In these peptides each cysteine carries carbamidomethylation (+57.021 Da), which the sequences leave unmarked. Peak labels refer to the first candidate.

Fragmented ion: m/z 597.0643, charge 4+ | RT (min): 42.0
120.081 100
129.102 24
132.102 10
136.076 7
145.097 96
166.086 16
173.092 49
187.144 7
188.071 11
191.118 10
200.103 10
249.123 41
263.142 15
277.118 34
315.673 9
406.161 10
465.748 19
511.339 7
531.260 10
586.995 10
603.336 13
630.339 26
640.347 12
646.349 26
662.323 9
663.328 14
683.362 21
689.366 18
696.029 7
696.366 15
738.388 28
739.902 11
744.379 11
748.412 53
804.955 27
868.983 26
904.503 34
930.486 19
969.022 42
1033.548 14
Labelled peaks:
132.102,y1
630.339,y5
315.673,y5++
744.379,y6
748.412,y12++
804.955,y13++
868.983,y14++
904.503,y15++
603.336,y15+++
969.022,y16++
646.349,y16+++
1033.548,y17++
689.366,y17+++
738.388,y18+++
173.092,b2
739.902,y12-NH3++
145.097,a2
200.103,internal-AQ
249.123,internal-FE-CO
277.118,internal-FE
406.161,internal-FEE
120.081,imm(F)
Putative peptide: TAFEEAQLPRLKQENPNMRL - 99%
Modifications: none
Calculated mass: 2384.2271 Da
Error: +0.4 ppm
Matched intensity: 75%
Bonds covered: 10 of 19
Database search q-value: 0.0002
Protein: Coiled-coil domain-containing protein 124 (CCDC124, Q96CT7)
Location: 174-193
Organism: Homo sapiens
Neutral mass: 2384.228 Da
Residues whose order the peaks leave open: T1-A2, P9-E14, P16-R19

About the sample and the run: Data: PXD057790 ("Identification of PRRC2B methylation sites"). Organism(s): Homo sapiens. Sample details: strain: HEK 293T; extract: chymotrypsin digest. The protease here was chymotrypsin. Instrument: Q Exactive, HCD.